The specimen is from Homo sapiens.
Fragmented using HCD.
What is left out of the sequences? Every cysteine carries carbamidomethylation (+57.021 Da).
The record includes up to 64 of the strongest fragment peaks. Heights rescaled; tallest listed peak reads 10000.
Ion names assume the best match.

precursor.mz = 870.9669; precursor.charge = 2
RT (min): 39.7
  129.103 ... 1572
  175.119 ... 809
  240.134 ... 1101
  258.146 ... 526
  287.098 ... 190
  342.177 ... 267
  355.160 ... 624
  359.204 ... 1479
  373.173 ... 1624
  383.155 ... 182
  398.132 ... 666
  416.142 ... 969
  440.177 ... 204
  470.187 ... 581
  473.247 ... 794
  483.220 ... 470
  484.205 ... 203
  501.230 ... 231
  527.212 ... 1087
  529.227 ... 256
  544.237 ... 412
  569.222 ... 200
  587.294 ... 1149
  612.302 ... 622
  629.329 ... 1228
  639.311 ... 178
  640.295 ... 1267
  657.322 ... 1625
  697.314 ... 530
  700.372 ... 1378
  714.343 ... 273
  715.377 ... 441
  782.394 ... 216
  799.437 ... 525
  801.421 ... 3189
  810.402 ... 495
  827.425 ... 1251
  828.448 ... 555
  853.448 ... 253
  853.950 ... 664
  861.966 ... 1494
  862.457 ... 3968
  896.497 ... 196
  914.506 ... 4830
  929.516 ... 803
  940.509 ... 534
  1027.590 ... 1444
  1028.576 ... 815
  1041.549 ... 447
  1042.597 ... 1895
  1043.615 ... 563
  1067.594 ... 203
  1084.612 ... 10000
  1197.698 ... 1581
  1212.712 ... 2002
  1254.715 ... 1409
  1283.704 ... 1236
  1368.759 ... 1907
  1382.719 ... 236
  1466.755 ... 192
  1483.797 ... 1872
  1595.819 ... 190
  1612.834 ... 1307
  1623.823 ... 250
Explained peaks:
* 175.12 = y(1)
* 240.13 = b(2)-H2O
* 258.15 = b(2)
* 287.10 = int(DNG)
* 342.18 = y(3)-NH3
* 355.16 = b(3)-H2O
* 359.20 = y(3)
* 373.17 = b(3)
* 416.14 = int(EDNG)
* 470.19 = b(4)-NH3
* 473.25 = y(4)
* 527.21 = b(5)-NH3
* 544.24 = b(5)
* 587.29 = y(5)
* 629.33 = a(6)
* 639.31 = b(6)-H2O
* 640.30 = b(6)-NH3
* 657.32 = b(6)
* 697.31 = b(7)-NH3
* 700.37 = y(6)
* 714.34 = b(7)
* 799.44 = a(8)
* 801.42 = y(7)
* 810.40 = b(8)-NH3
* 827.43 = b(8)
* 861.97 = p-H2O^2
* 862.46 = p-NH3^2
* 896.50 = y(8)-H2O
* 914.51 = y(8)
* 940.51 = b(9)
* 1027.59 = y(9)
* 1041.55 = b(10)
* 1067.59 = y(10)-NH3
* 1084.61 = y(10)
* 1197.70 = y(11)
* 1254.72 = y(12)
* 1368.76 = y(13)
* 1382.72 = b(13)
* 1466.76 = y(14)-NH3
* 1483.80 = y(14)
* 1595.82 = y(15)-NH3
* 1612.83 = y(15)
Potential peptides: {"KEDNGIGILTLNNPSR": "firm, 99%"}
Molecular formula: C73H125N23O26; Calculated mass: 1739.9166 Da; Precursor error: +1.5 ppm; Share of listed intensity explained: 79%; Bond coverage: 14 of 15; Protein match: Ethylmalonyl-CoA decarboxylase (ECHDC1, Q9NTX5); Species: Homo sapiens; Neutral mass: 1739.919 Da